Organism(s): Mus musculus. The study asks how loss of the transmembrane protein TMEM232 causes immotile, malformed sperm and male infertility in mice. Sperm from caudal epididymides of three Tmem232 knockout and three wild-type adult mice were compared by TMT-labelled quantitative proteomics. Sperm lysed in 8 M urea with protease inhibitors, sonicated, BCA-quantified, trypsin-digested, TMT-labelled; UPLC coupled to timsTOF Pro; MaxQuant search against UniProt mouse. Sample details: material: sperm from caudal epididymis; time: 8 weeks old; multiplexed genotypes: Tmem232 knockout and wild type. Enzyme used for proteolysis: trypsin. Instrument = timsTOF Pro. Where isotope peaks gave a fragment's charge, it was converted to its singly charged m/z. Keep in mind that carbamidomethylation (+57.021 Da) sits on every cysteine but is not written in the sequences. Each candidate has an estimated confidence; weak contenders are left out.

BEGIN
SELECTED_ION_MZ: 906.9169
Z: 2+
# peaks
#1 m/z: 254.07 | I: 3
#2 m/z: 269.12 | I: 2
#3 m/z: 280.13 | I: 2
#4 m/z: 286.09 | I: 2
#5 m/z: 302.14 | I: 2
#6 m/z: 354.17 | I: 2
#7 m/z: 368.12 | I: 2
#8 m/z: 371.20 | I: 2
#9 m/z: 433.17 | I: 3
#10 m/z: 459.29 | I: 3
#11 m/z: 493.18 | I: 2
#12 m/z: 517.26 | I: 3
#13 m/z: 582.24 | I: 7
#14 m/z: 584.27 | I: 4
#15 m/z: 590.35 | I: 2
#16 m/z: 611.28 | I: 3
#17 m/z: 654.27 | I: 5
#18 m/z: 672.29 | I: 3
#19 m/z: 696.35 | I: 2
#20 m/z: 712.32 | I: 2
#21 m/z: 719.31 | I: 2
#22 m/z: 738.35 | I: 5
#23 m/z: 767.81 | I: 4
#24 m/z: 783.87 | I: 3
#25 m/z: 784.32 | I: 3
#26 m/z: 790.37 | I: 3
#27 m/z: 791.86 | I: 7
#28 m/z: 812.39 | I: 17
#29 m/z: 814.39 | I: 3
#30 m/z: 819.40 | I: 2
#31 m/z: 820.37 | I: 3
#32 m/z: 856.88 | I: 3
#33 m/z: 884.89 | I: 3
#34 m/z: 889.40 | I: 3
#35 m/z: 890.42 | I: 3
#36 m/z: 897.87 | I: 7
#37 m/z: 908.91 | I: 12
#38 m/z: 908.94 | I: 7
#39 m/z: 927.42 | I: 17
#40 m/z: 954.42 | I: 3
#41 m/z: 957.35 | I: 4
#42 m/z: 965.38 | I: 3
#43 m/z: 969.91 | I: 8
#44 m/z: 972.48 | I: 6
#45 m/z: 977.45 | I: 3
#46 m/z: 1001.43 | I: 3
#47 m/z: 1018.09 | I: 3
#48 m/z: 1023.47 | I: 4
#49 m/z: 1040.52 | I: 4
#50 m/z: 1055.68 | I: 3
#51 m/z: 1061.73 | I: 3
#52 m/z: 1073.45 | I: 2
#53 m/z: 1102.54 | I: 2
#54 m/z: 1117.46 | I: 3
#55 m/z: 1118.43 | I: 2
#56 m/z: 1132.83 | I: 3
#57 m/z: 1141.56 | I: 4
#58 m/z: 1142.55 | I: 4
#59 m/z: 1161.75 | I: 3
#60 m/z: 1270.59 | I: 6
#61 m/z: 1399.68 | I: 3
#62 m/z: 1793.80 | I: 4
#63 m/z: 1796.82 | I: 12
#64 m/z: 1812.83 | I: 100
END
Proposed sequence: GVGAEEETLDPNQYYK
Probability: 90%
Mods: none
Error: -1.2 ppm
Explained intensity: 49%
Bond coverage: 5 of 15
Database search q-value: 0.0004
From protein: Lysine--tRNA ligase (Kars1, Q99MN1)
Protein positions: 61-76
Protein's organism: Mus musculus
Specificity: one end was not made by the enzyme
Order not fixed by the main ion series: G1-E6, P11-K16
Ion assignments: 584.27 is y4-NH3, 654.27 is b7-H2O, 672.29 is b7, 791.86 is y13-NH3(2+), 812.39 is y6, 820.37 is y14-NH3(2+), 927.42 is y7, 1001.43 is b10, 1023.47 is y8-NH3, 1040.52 is y8, 1141.56 is y9, 1270.59 is y10, 1812.83 is precursor